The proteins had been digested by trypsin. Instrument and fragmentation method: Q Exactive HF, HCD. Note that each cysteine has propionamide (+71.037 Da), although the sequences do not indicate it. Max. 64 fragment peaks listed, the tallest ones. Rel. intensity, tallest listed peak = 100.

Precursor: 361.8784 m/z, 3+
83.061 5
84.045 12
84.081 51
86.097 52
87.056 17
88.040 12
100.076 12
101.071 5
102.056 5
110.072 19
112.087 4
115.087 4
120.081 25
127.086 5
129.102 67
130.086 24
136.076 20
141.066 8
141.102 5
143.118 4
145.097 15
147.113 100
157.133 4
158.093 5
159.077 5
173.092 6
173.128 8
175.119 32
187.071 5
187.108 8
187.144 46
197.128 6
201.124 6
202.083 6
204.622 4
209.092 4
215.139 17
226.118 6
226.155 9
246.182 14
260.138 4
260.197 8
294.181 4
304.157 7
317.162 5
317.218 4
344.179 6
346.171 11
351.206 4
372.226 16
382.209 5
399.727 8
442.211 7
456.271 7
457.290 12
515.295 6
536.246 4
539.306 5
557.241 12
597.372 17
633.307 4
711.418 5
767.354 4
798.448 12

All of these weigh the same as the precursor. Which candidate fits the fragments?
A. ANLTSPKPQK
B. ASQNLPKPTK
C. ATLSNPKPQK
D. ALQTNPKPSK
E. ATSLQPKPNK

(C)
Per candidate, the matched b and y ions number 3 for A, 2 for B, 8 for C, 1 for D and 4 for E.

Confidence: secure, 99%
Ion assignments: {"147.113": "y_1", "129.102": "y_1-H2O", "86.097": "imm L/I", "84.081": "imm K-NH3", "130.086": "y_1-NH3", "597.372": "y_5", "87.056": "imm N", "372.226": "y_3", "145.097": "a_2", "84.045": "imm Q-NH3", "798.448": "y_7", "399.727": "y_7++", "456.271": "y_8++", "173.092": "b_2", "101.071": "imm Q", "711.418": "y_6"}